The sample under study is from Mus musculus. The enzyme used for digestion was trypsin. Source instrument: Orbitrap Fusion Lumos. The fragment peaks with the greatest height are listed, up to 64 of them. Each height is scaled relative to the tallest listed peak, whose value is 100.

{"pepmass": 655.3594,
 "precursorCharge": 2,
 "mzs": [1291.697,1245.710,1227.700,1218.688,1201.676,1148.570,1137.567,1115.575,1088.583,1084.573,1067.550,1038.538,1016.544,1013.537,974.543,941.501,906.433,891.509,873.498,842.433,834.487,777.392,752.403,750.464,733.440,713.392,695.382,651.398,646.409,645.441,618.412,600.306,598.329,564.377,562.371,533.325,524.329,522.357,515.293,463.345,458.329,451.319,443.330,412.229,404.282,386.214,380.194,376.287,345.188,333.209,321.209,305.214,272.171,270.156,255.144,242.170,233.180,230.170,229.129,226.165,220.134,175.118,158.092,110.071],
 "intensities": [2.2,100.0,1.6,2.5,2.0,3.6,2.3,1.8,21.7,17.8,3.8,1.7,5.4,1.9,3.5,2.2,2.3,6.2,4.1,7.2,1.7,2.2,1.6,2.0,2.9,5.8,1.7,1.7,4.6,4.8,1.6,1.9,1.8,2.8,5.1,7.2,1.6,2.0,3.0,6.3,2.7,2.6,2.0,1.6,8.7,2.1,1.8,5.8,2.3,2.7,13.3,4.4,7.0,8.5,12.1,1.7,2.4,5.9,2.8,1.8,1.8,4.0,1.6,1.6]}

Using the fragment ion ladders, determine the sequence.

The precursor ion (m/z 655.3594, charge 2+) has a neutral mass of 1308.704 Da.

y series (read from the C-terminus; start 19.018, water plus a proton):
y1 175.118: +156.100 = R
y2 272.171: +97.053 = P
y ion 777.392: +505.221 = an unassigned stretch
y ion 906.433: +129.041 = E
Whole peptide (MH+) minus the last y ion: 403.28 = V with the terminal +304.21

Start at 1.007 (a proton) and follow the b series from the N-terminus:
b1 404.282: +403.275 = V with the terminal +304.21
b2 533.325: +129.043 = E
b3 646.409: +113.084 = L/I
b4 733.440: +87.031 = S
b5 834.487: +101.047 = T
b6 891.509: +57.022 = G
b7 1038.538: +147.029 = M(+15.99)
Difference between MH+ less water and the last b ion: 253.16 = a mass that would fit P + R

Peptide match (+304.21)-VELSTGM(+15.99)PR; calc. mass 1308.703 Da. The ladders do not distinguish L from I.

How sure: 99%
Annotation: {"y(1)-NH3": 158.09, "y(1)": 175.12, "y(2)-NH3": 255.14, "y(2)": 272.17, "tag ion": 305.21, "a(1)": 376.29, "y(7)-H2O 2+": 380.19, "b(1)": 404.28, "y(4)-CH4SO": 412.23, "b(2)": 533.33, "y(6)-CH4SO": 600.31, "a(3)": 618.41, "b(3)": 646.41, "y(7)-CH4SO": 713.39, "b(4)": 733.44, "y(7)": 777.39, "b(5)": 834.49, "y(8)-CH4SO": 842.43, "b(6)-H2O": 873.50, "b(6)": 891.51, "y(8)": 906.43, "b(7)-CH4SO": 974.54, "b(7)": 1038.54}